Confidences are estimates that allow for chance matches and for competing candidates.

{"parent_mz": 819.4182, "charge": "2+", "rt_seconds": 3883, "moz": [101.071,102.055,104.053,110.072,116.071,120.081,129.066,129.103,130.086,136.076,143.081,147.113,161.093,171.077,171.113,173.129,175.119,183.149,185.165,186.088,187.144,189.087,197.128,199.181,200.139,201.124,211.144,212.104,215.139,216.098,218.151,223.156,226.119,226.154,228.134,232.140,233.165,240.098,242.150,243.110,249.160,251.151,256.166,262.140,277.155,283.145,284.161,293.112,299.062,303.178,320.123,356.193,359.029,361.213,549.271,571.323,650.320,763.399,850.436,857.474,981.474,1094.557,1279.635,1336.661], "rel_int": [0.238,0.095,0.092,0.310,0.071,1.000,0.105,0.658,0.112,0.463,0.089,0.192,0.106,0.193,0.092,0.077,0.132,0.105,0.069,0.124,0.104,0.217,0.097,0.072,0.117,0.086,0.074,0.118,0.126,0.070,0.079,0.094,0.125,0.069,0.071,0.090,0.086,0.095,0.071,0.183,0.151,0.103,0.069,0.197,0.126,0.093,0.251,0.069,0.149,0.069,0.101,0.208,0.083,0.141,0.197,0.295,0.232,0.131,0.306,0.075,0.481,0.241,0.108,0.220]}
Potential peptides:
1. STIGGQIMSLTGMVDK	99%
Mods: none
Theoretical neutral mass: 1636.8164 Da
Backbone bonds with an ion: 12 of 15
Residues the ladder does not order: S1-T2, G5-Q6, G12-M13
What each peak is: 101.071: imm Q | 104.053: imm M | 129.103: y1-H2O | 130.086: y1-NH3 | 147.113: y1 | 161.093: a2 | 171.077: b2-H2O | 189.087: b2 | 228.134: internal-IGG | 243.110: internal-GGQ | 262.140: y2 | 284.161: b3-H2O | 356.193: internal-IGGQ | 361.213: y3 | 549.271: y5 | 650.320: y6 | 763.399: y7 | 850.436: y8 | 981.474: y9 | 1094.557: y10 | 1279.635: y12 | 1336.661: y13

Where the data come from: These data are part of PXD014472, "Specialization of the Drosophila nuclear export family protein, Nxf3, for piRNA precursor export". The origin of the sample is Drosophila melanogaster. Conditions of this sample: strain: w1118; material: ovary; genotype: wild type (control); time: 3-5 days old; treatment: Nxf3 immunoprecipitation; extract: anti-Nxf3 immunoprecipitate, on-bead trypsin digest. Digestion protease: trypsin. Fragmentation by HCD; spectra measured on Q Exactive HF.